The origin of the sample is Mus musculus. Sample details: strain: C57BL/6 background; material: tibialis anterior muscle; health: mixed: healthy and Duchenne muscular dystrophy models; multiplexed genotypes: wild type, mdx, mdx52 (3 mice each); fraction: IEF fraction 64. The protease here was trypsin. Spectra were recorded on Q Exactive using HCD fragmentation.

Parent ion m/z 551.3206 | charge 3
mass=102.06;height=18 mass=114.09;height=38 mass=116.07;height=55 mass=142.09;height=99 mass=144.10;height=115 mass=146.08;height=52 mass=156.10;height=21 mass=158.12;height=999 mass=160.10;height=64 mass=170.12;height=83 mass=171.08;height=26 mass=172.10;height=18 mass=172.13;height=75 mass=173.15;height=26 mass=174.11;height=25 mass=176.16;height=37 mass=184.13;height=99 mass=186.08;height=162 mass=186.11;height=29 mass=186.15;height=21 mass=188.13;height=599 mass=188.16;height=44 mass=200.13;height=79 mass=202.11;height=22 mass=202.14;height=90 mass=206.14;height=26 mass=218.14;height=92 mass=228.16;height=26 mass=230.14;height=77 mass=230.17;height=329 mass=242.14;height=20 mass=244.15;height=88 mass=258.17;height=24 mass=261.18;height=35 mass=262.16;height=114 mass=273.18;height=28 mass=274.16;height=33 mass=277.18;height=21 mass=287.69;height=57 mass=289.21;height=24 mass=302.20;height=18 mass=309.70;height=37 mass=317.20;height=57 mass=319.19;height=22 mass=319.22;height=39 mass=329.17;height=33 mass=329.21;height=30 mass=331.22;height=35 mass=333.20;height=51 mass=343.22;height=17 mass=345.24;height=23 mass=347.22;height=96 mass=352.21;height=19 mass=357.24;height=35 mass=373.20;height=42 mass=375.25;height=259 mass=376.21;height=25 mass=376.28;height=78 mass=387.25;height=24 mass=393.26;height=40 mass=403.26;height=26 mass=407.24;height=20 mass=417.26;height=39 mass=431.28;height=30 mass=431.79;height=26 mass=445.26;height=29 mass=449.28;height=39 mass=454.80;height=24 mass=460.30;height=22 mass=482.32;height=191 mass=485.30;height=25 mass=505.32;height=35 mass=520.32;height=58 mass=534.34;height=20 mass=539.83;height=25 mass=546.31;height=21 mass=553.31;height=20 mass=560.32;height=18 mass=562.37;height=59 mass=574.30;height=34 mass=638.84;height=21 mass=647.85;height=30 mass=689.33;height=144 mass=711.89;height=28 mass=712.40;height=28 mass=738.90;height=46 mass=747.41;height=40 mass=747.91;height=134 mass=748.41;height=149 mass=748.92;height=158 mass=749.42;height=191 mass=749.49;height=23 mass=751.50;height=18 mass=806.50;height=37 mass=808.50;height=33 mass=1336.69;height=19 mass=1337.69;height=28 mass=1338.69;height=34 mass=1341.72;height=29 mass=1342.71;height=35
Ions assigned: [(376.28, "y1 +K(tmt)"), (505.32, "y2 +E"), (431.79, "y3(2+) +K(tmt)"), (482.32, "y4(2+) +T"), (539.83, "y5(2+) +D"), (317.20, "b1 +(tmt)-S"), (445.26, "b2 +Q"), (574.30, "b3 +E"), (689.33, "b4 +D"), (638.84, "b7(2+) +TK(tmt)E"), (244.15, "y2-18(2+)"), (289.21, "a1"), (417.26, "a2"), (546.31, "a3"), (102.06, "Imm-E"), (230.17, "cleaved tag")]
First choice: (tmt)-SQEDTK(tmt)EK(tmt) (strong, 90%)
Modified residues: a TMT 6/10/11-plex tag on the N-terminus, a TMT 6/10/11-plex tag on K6 and a TMT 6/10/11-plex tag on K8; Elemental formula: C62[13C]12H125N14[15N]3O24; Calculated mass: 1650.9397 Da; Explained intensity: 17%; Bonds covered: 7 of 7